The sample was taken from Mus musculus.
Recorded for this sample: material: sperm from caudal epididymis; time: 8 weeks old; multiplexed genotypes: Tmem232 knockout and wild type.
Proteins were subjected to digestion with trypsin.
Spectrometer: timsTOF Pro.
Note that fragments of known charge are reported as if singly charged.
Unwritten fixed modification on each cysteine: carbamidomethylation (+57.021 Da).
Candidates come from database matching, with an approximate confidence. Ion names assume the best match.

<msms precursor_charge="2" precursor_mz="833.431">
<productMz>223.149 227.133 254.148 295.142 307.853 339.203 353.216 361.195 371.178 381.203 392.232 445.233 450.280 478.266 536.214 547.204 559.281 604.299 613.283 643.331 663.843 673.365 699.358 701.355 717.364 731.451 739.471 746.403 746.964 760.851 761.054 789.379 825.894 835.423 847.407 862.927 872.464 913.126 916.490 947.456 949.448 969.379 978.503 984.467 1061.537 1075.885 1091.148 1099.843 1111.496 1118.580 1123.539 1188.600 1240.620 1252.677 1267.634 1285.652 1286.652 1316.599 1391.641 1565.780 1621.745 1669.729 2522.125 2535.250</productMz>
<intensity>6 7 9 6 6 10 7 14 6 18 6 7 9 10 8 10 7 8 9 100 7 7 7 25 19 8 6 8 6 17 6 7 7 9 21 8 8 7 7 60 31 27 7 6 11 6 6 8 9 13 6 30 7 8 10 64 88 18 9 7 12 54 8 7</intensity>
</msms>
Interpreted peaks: 254.148 [a3], 339.203 [internal PAGL], 361.195 [y2], 478.266 [b5], 559.281 [y9^2+], 643.331 [y11^2+], 699.358 [y5-18], 717.364 [y5], 947.456 [y7], 1188.600 [y10], 1267.634 [y11-18], 1285.652 [y11], 1286.652 [y11 isotope]
Assignment: [Gln->pyro-Glu]-QGIVPAGLTENELWR
Probability: 0.90
Modified residues: cyclisation to pyroglutamate on the N-terminus | Monoisotopic mass: 1664.8522 Da | Explained intensity: 44% | Backbone bonds with an ion: 6 of 14 | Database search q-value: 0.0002 | Protein match: Sideroflexin-1 (Sfxn1, Q99JR1) | Organism: Mus musculus | Observed mass: 1664.847 Da